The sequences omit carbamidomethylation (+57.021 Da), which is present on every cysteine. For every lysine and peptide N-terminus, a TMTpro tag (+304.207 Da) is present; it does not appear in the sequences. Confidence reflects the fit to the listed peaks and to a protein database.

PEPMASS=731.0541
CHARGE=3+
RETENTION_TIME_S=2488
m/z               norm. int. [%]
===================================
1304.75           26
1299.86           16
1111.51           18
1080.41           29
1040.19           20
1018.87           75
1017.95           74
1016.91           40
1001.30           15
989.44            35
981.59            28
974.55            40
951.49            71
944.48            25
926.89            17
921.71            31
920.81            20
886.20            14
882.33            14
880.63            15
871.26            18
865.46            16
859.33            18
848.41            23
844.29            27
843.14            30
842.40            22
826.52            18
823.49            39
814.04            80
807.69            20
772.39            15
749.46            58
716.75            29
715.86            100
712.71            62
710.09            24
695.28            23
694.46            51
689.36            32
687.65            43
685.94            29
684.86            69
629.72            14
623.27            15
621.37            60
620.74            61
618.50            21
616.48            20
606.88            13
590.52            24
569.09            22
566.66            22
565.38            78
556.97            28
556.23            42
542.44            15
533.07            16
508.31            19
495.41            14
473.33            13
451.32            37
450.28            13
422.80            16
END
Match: GVEVT[+27.9949]VGHEQEEGGK
Estimated probability: 85%
Other candidates: none
Modifications: formylation on T5
Formula: C81[13C]14H153N21[15N]4O33
Calculated monoisotopic mass: 2190.1414 Da
Precursor mass error: -0.4 ppm
Share of listed intensity explained: 41%
Bonds covered: 10 of 14
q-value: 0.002
Precursor neutral mass: 2190.140 Da
Order not shown by the fragments: G1-V4, V6-G7
Fragment matches: 451.32 = y1, 508.31 = y2, 556.23 = b8^2, 565.38 = y3, 620.74 = b9^2, 684.86 = b10^2, 687.65 = y10^2, 689.36 = b4, 694.46 = y4, 695.28 = y4 M+1, 749.46 = b11^2, 814.04 = b12^2, 823.49 = y5, 842.40 = b13^2, 871.26 = b14^2, 951.49 = y6, 974.55 = b7, 1080.41 = y7, 1111.51 = b8

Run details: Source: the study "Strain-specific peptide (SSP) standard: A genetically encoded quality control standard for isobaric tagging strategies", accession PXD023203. The specimen is from Mus musculus. Experimental condition: material: liver; mixed channels: liver from 8 mouse strains (129S1/SvImJ, A/J, C57BL/6J, CAST/EiJ, NOD/ShiLtJ, NZO/HlLtJ, PWK/PhJ, WSB/EiJ). Proteins were cut into peptides with trypsin. Spectra were acquired by CID fragmentation; the instrument was Orbitrap Eclipse. MS2 resolution: low (0.5 m/z tolerance).